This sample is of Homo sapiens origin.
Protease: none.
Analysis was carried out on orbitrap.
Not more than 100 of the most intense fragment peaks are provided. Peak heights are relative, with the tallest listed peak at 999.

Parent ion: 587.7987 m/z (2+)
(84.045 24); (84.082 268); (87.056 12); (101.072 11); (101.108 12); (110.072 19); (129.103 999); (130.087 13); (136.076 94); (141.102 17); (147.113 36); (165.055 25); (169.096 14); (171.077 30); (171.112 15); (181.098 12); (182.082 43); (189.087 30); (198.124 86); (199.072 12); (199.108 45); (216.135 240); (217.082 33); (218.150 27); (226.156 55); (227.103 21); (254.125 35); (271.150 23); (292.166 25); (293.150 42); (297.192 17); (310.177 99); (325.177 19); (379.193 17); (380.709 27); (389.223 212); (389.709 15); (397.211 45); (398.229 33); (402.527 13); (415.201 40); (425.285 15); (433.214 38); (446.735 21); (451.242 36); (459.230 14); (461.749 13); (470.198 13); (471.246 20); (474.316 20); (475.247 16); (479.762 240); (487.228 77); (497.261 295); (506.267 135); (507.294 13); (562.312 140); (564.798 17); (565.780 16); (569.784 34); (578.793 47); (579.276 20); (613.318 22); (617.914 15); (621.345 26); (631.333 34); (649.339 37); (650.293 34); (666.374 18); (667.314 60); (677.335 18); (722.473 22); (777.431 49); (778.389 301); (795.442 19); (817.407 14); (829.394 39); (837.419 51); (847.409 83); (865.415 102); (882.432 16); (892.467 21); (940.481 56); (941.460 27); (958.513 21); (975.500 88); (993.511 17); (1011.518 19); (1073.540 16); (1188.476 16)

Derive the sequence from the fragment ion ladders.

The precursor, m/z 587.7987 with charge state 2+, has neutral mass 1173.583 Da.

y series, read from the C-terminus, starting from water plus a proton (19.018):
y1 182.082: +163.064 = Y
y2 310.177: +128.095 = K
y3 397.211: +87.034 = S
y? 958.513: +561.302 = a gap, not read here
y? 1073.540: +115.027 = D
Whole peptide (MH+) minus the last y ion: 101.05 = T

Take a proton (1.007) as the start and read the b series from the N-terminus:
b2 217.082: +216.075 = a mass that would fit C + L/I, or D + T, or E + S
b4 487.228: +270.146 = a mass that would fit N + R
b5 650.293: +163.065 = Y
b6 778.389: +128.096 = K
b7 865.415: +87.026 = S
b8 993.511: +128.096 = K
Remaining mass between the last b ion and MH+ - H2O: 163.07 = Y

So far the sequence reads TD[270.146]YKSKY, with masses in place of the unread parts.

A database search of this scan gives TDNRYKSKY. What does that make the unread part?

NR weighs 270.144, for the gap of 270.146.
Total: 1173.578 Da calculated, 1173.583 Da from the precursor.

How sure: 99%
Assignments: K-NH3 immonium (84.082), N immonium (87.056), K immonium (101.108), Y immonium (136.076), y1+ (182.082), a2+ (189.087), b2-H2O+ (199.072), b2+ (217.082), y2-H2O+ (292.166), y2-NH3+ (293.150), y2+ (310.177), y3-H2O+ (379.193), y3+ (397.211), b7++ (433.214), a4+ (459.230), b4-NH3+ (470.198), y7-NH3++ (471.246), y7++ (479.762), b4+ (487.228), b8++ (497.261), y4-H2O+ (507.294), internal NRYK (562.312), precursor-H2O++ (578.793), precursor-NH3++ (579.276), b5+ (650.293), b6+ (778.389), a7+ (837.419), b7-H2O+ (847.409), b7+ (865.415), y7+ (958.513), b8-H2O+ (975.500), b8+ (993.511), y8+ (1073.540)